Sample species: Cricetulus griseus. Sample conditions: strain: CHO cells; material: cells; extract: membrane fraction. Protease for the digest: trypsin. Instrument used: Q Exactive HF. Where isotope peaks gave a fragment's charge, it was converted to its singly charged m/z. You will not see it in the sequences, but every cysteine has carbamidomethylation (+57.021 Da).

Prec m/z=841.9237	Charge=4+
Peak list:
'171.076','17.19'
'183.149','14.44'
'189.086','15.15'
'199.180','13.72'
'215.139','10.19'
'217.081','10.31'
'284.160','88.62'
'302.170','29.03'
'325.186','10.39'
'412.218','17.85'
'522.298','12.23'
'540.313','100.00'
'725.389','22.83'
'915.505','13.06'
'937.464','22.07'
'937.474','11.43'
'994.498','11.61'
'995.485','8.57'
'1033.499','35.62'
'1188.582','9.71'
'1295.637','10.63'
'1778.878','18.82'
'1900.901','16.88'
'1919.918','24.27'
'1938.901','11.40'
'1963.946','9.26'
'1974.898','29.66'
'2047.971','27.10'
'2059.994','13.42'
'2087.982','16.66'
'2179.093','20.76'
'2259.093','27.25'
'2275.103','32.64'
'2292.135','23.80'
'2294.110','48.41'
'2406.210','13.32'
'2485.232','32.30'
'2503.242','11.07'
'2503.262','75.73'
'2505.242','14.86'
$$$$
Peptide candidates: no reliable match
Observed mass: 3363.666 Da